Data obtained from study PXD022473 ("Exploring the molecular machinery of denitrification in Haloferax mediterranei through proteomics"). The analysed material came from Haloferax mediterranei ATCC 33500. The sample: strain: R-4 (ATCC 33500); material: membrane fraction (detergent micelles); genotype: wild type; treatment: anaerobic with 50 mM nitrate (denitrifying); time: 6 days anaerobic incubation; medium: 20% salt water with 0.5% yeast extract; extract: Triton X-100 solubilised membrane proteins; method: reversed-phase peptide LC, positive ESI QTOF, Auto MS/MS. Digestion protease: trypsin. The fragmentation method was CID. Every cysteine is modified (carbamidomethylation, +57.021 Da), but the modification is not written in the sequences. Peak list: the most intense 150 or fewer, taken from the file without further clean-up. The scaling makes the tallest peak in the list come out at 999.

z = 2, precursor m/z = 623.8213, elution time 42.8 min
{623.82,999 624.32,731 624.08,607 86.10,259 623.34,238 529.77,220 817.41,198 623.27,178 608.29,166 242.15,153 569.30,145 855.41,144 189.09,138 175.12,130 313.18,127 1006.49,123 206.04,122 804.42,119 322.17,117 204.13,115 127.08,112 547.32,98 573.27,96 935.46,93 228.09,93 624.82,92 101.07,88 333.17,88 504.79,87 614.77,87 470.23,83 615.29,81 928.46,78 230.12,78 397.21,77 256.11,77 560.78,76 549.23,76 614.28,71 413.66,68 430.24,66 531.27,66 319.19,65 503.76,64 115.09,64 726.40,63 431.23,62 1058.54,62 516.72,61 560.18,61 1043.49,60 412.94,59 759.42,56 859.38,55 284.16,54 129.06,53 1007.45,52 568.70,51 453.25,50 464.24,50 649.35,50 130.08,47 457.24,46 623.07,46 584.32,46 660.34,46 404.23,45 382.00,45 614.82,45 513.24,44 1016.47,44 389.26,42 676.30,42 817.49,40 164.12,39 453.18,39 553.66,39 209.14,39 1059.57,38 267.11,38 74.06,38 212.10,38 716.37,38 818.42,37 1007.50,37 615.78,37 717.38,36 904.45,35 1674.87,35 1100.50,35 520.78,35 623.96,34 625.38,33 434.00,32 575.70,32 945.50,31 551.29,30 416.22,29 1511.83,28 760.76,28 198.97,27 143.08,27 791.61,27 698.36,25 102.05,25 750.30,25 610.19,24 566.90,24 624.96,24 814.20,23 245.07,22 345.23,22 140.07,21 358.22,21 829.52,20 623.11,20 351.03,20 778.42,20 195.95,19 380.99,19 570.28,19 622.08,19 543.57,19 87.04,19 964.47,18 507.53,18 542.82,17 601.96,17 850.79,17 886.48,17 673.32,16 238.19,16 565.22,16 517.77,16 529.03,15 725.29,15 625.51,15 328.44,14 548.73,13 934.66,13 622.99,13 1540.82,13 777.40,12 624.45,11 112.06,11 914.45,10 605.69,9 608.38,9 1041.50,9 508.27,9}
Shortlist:
1. TSLQTFVHEGK (0.99)
PTMs: none
Theoretical neutral mass: 1245.6354 Da
Error: -5.9 ppm
Share of listed intensity explained: 31%
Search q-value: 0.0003
Measured neutral mass: 1245.628 Da
Assignments: {"74.06": "a1", "86.10": "L/I immonium", "102.05": "E immonium", "189.09": "b2", "204.13": "y2", "284.16": "b3-H2O", "333.17": "y3", "470.23": "y4", "513.24": "internal FVHE", "520.78": "y9-H2O 2+", "531.27": "b5", "551.29": "y5-H2O", "569.30": "y5", "623.82": "parent 2+", "624.32": "parent 2+ 13C", "624.82": "parent 2+ 13C2", "698.36": "y6-H2O", "716.37": "y6", "777.40": "b7", "817.41": "y7"}